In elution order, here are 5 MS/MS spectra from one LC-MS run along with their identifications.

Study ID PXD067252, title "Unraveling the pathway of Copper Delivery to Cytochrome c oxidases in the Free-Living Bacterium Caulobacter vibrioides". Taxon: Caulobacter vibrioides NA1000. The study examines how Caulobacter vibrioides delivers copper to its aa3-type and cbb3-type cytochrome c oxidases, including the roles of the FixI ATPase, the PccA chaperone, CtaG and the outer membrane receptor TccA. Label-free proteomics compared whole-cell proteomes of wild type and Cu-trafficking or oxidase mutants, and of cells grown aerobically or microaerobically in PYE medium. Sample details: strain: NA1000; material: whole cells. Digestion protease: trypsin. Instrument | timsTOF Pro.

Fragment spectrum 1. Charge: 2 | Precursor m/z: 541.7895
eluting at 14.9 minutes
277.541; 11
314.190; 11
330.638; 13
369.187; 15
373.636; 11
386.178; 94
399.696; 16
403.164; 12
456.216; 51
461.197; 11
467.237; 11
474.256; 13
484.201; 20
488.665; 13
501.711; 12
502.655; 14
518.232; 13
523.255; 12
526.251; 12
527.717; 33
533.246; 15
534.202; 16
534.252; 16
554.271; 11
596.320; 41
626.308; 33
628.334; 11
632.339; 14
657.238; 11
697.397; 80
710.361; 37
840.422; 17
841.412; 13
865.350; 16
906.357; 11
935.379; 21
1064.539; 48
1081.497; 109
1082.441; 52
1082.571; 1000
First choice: RNDPINPTR, good
Peak labels:
277.541; 11 n/a
314.190; 11 n/a
330.638; 13 n/a
369.187; 15 n/a
373.636; 11 n/a
386.178; 94 b3
399.696; 16 n/a
403.164; 12 n/a
456.216; 51 n/a
461.197; 11 n/a
467.237; 11 n/a
474.256; 13 n/a
484.201; 20 n/a
488.665; 13 n/a
501.711; 12 n/a
502.655; 14 n/a
518.232; 13 n/a
523.255; 12 n/a
526.251; 12 n/a
527.717; 33 n/a
533.246; 15 n/a
534.202; 16 n/a
534.252; 16 n/a
554.271; 11 n/a
596.320; 41 b5
626.308; 33 n/a
628.334; 11 n/a
632.339; 14 n/a
657.238; 11 n/a
697.397; 80 y6
710.361; 37 b6
840.422; 17 n/a
841.412; 13 n/a
865.350; 16 n/a
906.357; 11 n/a
935.379; 21 n/a
1064.539; 48 n/a
1081.497; 109 n/a
1082.441; 52 n/a
1082.571; 1000 precursor

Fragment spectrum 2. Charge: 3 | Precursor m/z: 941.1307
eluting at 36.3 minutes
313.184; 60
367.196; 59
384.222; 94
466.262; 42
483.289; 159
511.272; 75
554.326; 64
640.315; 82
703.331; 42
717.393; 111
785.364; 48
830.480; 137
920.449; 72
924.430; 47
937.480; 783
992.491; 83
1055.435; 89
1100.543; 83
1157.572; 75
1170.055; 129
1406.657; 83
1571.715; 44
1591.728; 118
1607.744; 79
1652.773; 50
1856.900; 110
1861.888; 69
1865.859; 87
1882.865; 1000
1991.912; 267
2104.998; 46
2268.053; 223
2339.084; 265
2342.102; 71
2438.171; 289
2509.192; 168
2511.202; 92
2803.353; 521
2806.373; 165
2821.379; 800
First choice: QALAVAYLPKDEDSYGYPSLEGAHAR, good
Peak labels:
313.184; 60 b3
367.196; 59 b4-17
384.222; 94 b4
466.262; 42 b5-17
483.289; 159 b5
511.272; 75 y5
554.326; 64 b6
640.315; 82 y6
703.331; 42 n/a
717.393; 111 b7
785.364; 48 n/a
830.480; 137 b8
920.449; 72 y9-17
924.430; 47 n/a
937.480; 783 y9
992.491; 83 n/a
1055.435; 89 n/a
1100.543; 83 y10
1157.572; 75 y11
1170.055; 129 y21^2
1406.657; 83 n/a
1571.715; 44 n/a
1591.728; 118 n/a
1607.744; 79 n/a
1652.773; 50 n/a
1856.900; 110 n/a
1861.888; 69 n/a
1865.859; 87 n/a
1882.865; 1000 n/a
1991.912; 267 y18
2104.998; 46 y19
2268.053; 223 y20
2339.084; 265 y21
2342.102; 71 n/a
2438.171; 289 y22
2509.192; 168 y23
2511.202; 92 n/a
2803.353; 521 n/a
2806.373; 165 n/a
2821.379; 800 precursor

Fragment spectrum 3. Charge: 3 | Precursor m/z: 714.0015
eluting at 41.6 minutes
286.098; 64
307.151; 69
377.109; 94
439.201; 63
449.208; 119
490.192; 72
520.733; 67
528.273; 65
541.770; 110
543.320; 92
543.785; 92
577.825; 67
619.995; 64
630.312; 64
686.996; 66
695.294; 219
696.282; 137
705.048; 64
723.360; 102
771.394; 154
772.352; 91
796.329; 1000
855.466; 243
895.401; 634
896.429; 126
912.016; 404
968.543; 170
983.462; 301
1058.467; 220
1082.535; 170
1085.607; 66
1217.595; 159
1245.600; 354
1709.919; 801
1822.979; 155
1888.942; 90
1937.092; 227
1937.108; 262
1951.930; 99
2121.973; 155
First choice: IEMHFLPDVYVTC[+57.0215]DIC[+57.0215]K, good
Peak labels:
286.098; 64 n/a
307.151; 69 n/a
377.109; 94 n/a
439.201; 63 y7-18^2
449.208; 119 n/a
490.192; 72 n/a
520.733; 67 y8-18^2
528.273; 65 n/a
541.770; 110 b9^2
543.320; 92 n/a
543.785; 92 n/a
577.825; 67 n/a
619.995; 64 n/a
630.312; 64 n/a
686.996; 66 n/a
695.294; 219 y5
696.282; 137 n/a
705.048; 64 n/a
723.360; 102 b12^2
771.394; 154 b6
772.352; 91 n/a
796.329; 1000 y6
855.466; 243 n/a
895.401; 634 y7
896.429; 126 n/a
912.016; 404 n/a
968.543; 170 n/a
983.462; 301 b8
1058.467; 220 y8
1082.535; 170 b9
1085.607; 66 n/a
1217.595; 159 a10
1245.600; 354 b10
1709.919; 801 n/a
1822.979; 155 n/a
1888.942; 90 n/a
1937.092; 227 n/a
1937.108; 262 n/a
1951.930; 99 n/a
2121.973; 155 n/a

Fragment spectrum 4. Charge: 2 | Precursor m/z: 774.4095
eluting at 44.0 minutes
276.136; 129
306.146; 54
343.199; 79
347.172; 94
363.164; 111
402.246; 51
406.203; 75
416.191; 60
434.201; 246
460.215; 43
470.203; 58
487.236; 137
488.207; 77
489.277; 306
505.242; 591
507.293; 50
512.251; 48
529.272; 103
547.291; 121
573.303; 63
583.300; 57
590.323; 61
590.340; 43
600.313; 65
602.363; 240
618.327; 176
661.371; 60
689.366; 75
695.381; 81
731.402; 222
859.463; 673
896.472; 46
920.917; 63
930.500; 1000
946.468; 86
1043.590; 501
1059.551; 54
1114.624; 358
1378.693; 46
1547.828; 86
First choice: ASFQAIAQEISNLR, firm
Peak labels:
276.136; 129 FQ internal
306.146; 54 b3
343.199; 79 n/a
347.172; 94 FQA internal
363.164; 111 SFQ internal
402.246; 51 y3
406.203; 75 n/a
416.191; 60 b4-18
434.201; 246 b4
460.215; 43 n/a
470.203; 58 n/a
487.236; 137 b5-18
488.207; 77 b5-17
489.277; 306 y4
505.242; 591 b5
507.293; 50 n/a
512.251; 48 n/a
529.272; 103 n/a
547.291; 121 n/a
573.303; 63 n/a
583.300; 57 n/a
590.323; 61 n/a
590.340; 43 n/a
600.313; 65 b6-18
602.363; 240 y5
618.327; 176 b6
661.371; 60 a7
689.366; 75 b7
695.381; 81 y12^2
731.402; 222 y6
859.463; 673 y7
896.472; 46 n/a
920.917; 63 n/a
930.500; 1000 y8
946.468; 86 b9
1043.590; 501 y9
1059.551; 54 b10
1114.624; 358 y10
1378.693; 46 n/a
1547.828; 86 precursor

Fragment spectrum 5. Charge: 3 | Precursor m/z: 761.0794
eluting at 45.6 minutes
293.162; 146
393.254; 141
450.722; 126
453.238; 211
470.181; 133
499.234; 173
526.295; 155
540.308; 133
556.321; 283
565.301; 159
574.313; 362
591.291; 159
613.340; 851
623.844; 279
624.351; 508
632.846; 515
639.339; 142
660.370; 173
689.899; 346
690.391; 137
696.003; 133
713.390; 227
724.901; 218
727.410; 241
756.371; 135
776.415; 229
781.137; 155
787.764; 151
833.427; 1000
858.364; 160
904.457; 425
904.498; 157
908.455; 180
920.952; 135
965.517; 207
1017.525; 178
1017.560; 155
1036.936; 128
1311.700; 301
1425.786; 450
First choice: IRPSGDEPLLSVLAGYGPLGGGR, good
Peak labels:
293.162; 146 n/a
393.254; 141 n/a
450.722; 126 n/a
453.238; 211 n/a
470.181; 133 n/a
499.234; 173 n/a
526.295; 155 n/a
540.308; 133 n/a
556.321; 283 y6
565.301; 159 n/a
574.313; 362 b11-18^2
591.291; 159 n/a
613.340; 851 y7
623.844; 279 b12-18^2
624.351; 508 n/a
632.846; 515 b12^2
639.339; 142 n/a
660.370; 173 n/a
689.899; 346 n/a
690.391; 137 n/a
696.003; 133 n/a
713.390; 227 n/a
724.901; 218 b14^2
727.410; 241 n/a
756.371; 135 n/a
776.415; 229 y8
781.137; 155 n/a
787.764; 151 n/a
833.427; 1000 y9
858.364; 160 n/a
904.457; 425 y10
904.498; 157 n/a
908.455; 180 n/a
920.952; 135 n/a
965.517; 207 b9
1017.525; 178 n/a
1017.560; 155 y11
1036.936; 128 n/a
1311.700; 301 n/a
1425.786; 450 n/a